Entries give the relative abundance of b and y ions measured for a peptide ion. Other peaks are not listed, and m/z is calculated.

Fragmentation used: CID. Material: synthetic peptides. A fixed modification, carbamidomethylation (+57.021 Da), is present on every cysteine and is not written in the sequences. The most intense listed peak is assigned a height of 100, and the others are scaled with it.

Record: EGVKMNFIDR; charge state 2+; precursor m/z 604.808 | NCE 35
795.382 <100> "y_6"
540.287 <94> "y_9^2"
462.242 <58> "y_7^2"
664.341 <53> "y_5"
923.477 <27> "y_7"
1034.498 <23> "b_9"
550.298 <18> "y_4"
511.776 <15> "y_8^2"
175.119 <12> "y_1"
403.230 <9> "y_3"
290.146 <9> "y_2"
545.275 <8> "b_5"
806.387 <4> "b_7"
414.235 <4> "b_4"
517.752 <4> "b_9^2"
273.141 <4> "b_5^2"
919.471 <3> "b_8"
1079.567 <3> "y_9"
286.140 <3> "b_3"
187.071 <2> "b_2"
659.318 <2> "b_6"
398.195 <2> "y_6^2"
1022.545 <1> "y_8"
330.163 <1> "b_6^2"
460.239 <1> "b_8^2"

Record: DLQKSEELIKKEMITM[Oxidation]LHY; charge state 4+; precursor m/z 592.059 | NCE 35
680.307 <100> "y_5"
728.718 <85> "b_18^3"
670.353 <65> "y_16^3"
555.630 <55> "y_13^3"
713.039 <47> "y_17^3"
701.346 <44> "b_6"
655.336 <38> "y_10^2"
830.389 <33> "b_7"
572.304 <31> "b_5"
579.260 <28> "y_4"
786.919 <24> "b_13^2"
793.391 <23> "y_6"
768.420 <22> "y_12^2"
721.398 <21> "b_12^2"
711.878 <21> "y_11^2"
512.616 <20> "y_12^3"
843.461 <18> "b_14^2"
943.473 <18> "b_8"
182.081 <16> "y_1"
683.032 <15> "b_17^3"
528.782 <15> "b_9^2"
656.877 <13> "b_11^2"
832.941 <12> "y_13^2"
432.224 <11> "y_3"
229.118 <11> "b_2"
524.948 <11> "b_13^3"
340.657 <10> "y_5^2"
319.140 <10> "y_2"
1024.044 <9> "b_17^2"
438.254 <9> "b_11^3"
940.978 <9> "y_15^2"
472.240 <8> "b_8^2"
562.643 <8> "b_14^3"
485.272 <7> "b_4"
481.268 <7> "b_12^3"
924.432 <7> "y_7"
397.199 <6> "y_6^2"
1056.557 <6> "b_9"
357.177 <5> "b_3"
527.241 <5> "y_8^2"
437.226 <5> "y_10^3"
1053.474 <5> "y_8"
598.644 <4> "y_14^3"
415.698 <4> "b_7^2"
645.337 <4> "b_16^3"
750.734 <4> "y_18^3"
967.502 <3> "b_16^2"
243.140 <3> "b_4^2"
897.462 <3> "y_14^2"
596.326 <2> "b_15^3"
1181.569 <2> "y_9"
462.720 <2> "y_7^2"
893.985 <2> "b_15^2"
394.528 <2> "y_9^3"
351.177 <1> "b_6^2"
1184.652 <1> "b_10"
1005.026 <1> "y_16^2"
290.133 <1> "y_4^2"
1092.574 <1> "b_18^2"
1312.747 <1> "b_11"

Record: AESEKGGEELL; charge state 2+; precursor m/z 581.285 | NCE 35
515.738 <100> "b_10^2"
917.385 <40> "b_9"
961.484 <30> "y_9"
1030.469 <22> "b_10"
459.196 <11> "b_9^2"
201.087 <9> "b_2"
545.257 <9> "b_5"
788.342 <9> "b_8"
245.186 <7> "y_2"
617.314 <5> "y_6"
481.245 <5> "y_9^2"
745.409 <5> "y_7"
417.162 <5> "b_4"
659.299 <3> "b_7"
374.229 <3> "y_3"
874.452 <3> "y_8"
503.271 <1> "y_4"
288.119 <1> "b_3"
602.278 <1> "b_6"
373.208 <1> "y_7^2"
394.675 <1> "b_8^2"
560.293 <1> "y_5"
330.153 <1> "b_7^2"
1090.526 <1> "y_10"

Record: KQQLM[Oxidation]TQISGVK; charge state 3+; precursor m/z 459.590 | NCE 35
503.319 <100> "y_5"
615.829 <76> "b_11^2"
390.235 <70> "y_4"
437.726 <52> "b_7^2"
323.173 <51> "b_5^2"
732.425 <41> "y_7"
498.303 <36> "b_4"
373.697 <31> "b_6^2"
494.268 <30> "b_8^2"
366.716 <22> "y_7^2"
440.234 <21> "y_8^2"
385.219 <21> "b_3"
645.339 <18> "b_5"
631.377 <17> "y_6"
303.203 <13> "y_3"
496.776 <13> "y_9^2"
147.113 <10> "y_1"
560.805 <9> "y_10^2"
537.784 <8> "b_9^2"
257.161 <7> "b_2"
252.163 <5> "y_5^2"
566.295 <4> "b_10^2"
316.192 <4> "y_6^2"
874.445 <3> "b_7"
746.387 <3> "b_6"
249.655 <3> "b_4^2"
624.834 <3> "y_11^2"
129.084 <2> "b_2^2"
879.460 <2> "y_8"
246.181 <1> "y_2"
193.113 <1> "b_3^2"
1131.583 <1> "b_10"

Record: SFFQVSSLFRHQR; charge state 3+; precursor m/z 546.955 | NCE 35
702.878 <100> "y_11^2"
629.344 <28> "y_10^2"
515.781 <13> "y_8^2"
565.315 <12> "y_9^2"
235.108 <7> "b_2"
472.265 <3> "y_7^2"
382.176 <3> "b_3"
510.235 <3> "b_4"
609.303 <2> "b_5"
372.207 <1> "y_5^2"
776.413 <1> "y_12^2"
696.335 <1> "b_6"
440.236 <1> "y_3"
175.119 <1> "y_1"
303.178 <1> "y_2"
600.314 <1> "b_10^2"
298.672 <1> "y_4^2"
732.873 <1> "b_12^2"
783.367 <1> "b_7"
596.338 <1> "y_4"
896.451 <1> "b_8"
856.490 <1> "y_6"
743.406 <1> "y_5"
1043.520 <1> "b_9"
943.522 <1> "y_7"
1030.554 <1> "y_8"

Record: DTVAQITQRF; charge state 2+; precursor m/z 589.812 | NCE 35
507.272 <100> "b_9^2"
551.294 <31> "y_4"
628.330 <18> "b_6"
863.473 <16> "y_7"
792.436 <16> "y_6"
322.187 <16> "y_2"
664.378 <15> "y_5"
450.246 <13> "y_3"
387.187 <11> "b_4"
515.246 <9> "b_5"
481.775 <8> "y_8^2"
857.436 <8> "b_8"
729.378 <8> "b_7"
316.150 <7> "b_3"
1013.537 <6> "b_9"
962.542 <2> "y_8"
432.240 <2> "y_7^2"
217.082 <2> "b_2"
532.298 <1> "y_9^2"
166.086 <1> "y_1"

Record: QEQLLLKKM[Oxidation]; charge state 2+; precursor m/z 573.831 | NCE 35
535.327 <100> "y_4"
981.609 <99> "b_8"
422.243 <97> "y_3"
491.308 <83> "b_8^2"
648.411 <66> "y_5"
294.148 <66> "y_2"
499.251 <48> "b_4"
445.281 <42> "y_7^2"
889.554 <35> "y_7"
761.495 <29> "y_6"
725.419 <28> "b_6"
612.335 <22> "b_5"
166.053 <22> "y_1"
258.108 <22> "b_2"
386.167 <20> "b_3"
427.261 <18> "b_7^2"
853.514 <17> "b_7"
381.251 <9> "y_6^2"
1018.597 <2> "y_8"
268.167 <2> "y_4^2"